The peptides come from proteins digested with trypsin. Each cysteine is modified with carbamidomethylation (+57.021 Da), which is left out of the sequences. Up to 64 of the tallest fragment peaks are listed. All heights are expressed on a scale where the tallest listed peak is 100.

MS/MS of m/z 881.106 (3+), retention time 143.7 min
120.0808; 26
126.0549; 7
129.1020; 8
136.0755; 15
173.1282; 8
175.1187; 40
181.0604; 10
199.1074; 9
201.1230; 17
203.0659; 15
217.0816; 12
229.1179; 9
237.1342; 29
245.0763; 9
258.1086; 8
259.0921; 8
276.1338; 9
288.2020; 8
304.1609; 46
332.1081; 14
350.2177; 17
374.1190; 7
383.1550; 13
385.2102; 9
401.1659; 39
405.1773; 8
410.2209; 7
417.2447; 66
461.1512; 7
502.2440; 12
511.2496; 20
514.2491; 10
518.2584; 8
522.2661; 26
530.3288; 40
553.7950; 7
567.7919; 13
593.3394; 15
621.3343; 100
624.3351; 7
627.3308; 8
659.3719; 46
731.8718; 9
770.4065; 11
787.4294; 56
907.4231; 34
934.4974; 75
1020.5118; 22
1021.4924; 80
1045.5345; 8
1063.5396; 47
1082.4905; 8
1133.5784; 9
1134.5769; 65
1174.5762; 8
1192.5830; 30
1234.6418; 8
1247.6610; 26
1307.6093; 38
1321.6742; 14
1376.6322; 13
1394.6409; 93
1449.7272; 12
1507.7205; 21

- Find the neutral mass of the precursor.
  Computed: 2640.296 Da. Method: (m/z − 1.00728) × 3.

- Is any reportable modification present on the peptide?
  No modification to report.

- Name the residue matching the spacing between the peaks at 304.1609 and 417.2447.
  Between the peaks lies a gap of 113.0838, matching leucine or isoleucine (L/I), for which the residue mass is 113.0841.

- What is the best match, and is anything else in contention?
  VHVGDVPTTDLLSDEEFQEIIER 99%

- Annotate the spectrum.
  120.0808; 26 [F immonium]
126.0549; 7 [unassigned]
129.1020; 8 [unassigned]
136.0755; 15 [unassigned]
173.1282; 8 [unassigned]
175.1187; 40 [y1]
181.0604; 10 [unassigned]
199.1074; 9 [int(PT)]
201.1230; 17 [unassigned]
203.0659; 15 [int(SD)]
217.0816; 12 [int(TD)]
229.1179; 9 [int(DL)]
237.1342; 29 [b2]
245.0763; 9 [int(DE)]
258.1086; 8 [int(QE)]
259.0921; 8 [int(EE)]
276.1338; 9 [int(FQ)]
288.2020; 8 [unassigned]
304.1609; 46 [y2]
332.1081; 14 [int(SDE)]
350.2177; 17 [unassigned]
374.1190; 7 [int(DEE)]
383.1550; 13 [unassigned]
385.2102; 9 [y6-H2O^2+]
401.1659; 39 [unassigned]
405.1773; 8 [int(EFQ)]
410.2209; 7 [unassigned]
417.2447; 66 [y3]
461.1512; 7 [int(SDEE)]
502.2440; 12 [b10-H2O^2+]
511.2496; 20 [b10^2+]
514.2491; 10 [unassigned]
518.2584; 8 [int(FQEI)]
522.2661; 26 [unassigned]
530.3288; 40 [y4]
553.7950; 7 [unassigned]
567.7919; 13 [b11^2+]
593.3394; 15 [unassigned]
621.3343; 100 [unassigned]
624.3351; 7 [b12^2+]
627.3308; 8 [unassigned]
659.3719; 46 [y5]
731.8718; 9 [unassigned]
770.4065; 11 [y6-NH3]
787.4294; 56 [y6]
907.4231; 34 [unassigned]
934.4974; 75 [y7]
1020.5118; 22 [unassigned]
1021.4924; 80 [b10]
1045.5345; 8 [y8-H2O]
1063.5396; 47 [y8]
1082.4905; 8 [unassigned]
1133.5784; 9 [unassigned]
1134.5769; 65 [b11]
1174.5762; 8 [y9-H2O]
1192.5830; 30 [y9]
1234.6418; 8 [unassigned]
1247.6610; 26 [b12]
1307.6093; 38 [y10]
1321.6742; 14 [unassigned]
1376.6322; 13 [y11-H2O]
1394.6409; 93 [y11]
1449.7272; 12 [b14]
1507.7205; 21 [y12]
Looks chimeric with: LSLQSTLLGANDFDLR, charge 2, m/z 881.97; its peaks: 201.12 (b2) | 288.20 (y2) | 907.42 (y8) | 1020.51 (y9) | 1234.64 (y11) | 1321.67 (y12)